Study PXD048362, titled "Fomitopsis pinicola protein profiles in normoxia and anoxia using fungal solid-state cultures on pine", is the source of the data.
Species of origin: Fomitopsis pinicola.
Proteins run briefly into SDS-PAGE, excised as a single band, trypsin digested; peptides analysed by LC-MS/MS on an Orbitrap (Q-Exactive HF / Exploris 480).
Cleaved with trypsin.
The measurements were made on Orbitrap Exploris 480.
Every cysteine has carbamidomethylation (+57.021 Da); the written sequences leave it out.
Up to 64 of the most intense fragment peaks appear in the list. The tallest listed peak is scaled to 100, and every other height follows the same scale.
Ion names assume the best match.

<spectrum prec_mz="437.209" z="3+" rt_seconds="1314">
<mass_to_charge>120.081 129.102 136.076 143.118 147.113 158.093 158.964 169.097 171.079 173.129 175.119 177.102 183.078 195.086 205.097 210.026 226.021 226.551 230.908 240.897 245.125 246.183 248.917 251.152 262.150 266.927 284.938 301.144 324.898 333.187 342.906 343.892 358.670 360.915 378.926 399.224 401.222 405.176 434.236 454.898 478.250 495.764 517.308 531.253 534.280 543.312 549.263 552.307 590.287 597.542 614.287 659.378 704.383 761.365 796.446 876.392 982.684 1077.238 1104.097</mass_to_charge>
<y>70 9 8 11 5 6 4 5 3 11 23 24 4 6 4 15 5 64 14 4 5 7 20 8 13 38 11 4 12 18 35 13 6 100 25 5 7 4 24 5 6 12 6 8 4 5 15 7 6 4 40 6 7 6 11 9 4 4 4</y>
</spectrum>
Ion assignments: [(120.08, "imm F"), (143.12, "a2"), (158.09, "y1-NH3"), (175.12, "y1"), (245.13, "y2-NH3"), (262.15, "y2"), (333.19, "y3"), (434.24, "y4"), (531.25, "y5-H2O"), (549.26, "y5"), (614.29, "b6"), (761.37, "b7"), (876.39, "b8")]
Top hit: GIRDGDFDTASR [high, 99%]
Formula: C53H84N18O21
Theoretical neutral mass: 1308.6058 Da
Bond coverage: 6 of 11
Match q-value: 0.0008
Protein match: Oxysterol-binding protein (FOMPIDRAFT_1026138, S8DM82)
Protein positions: 307-318
Order taken from the database: G1-D6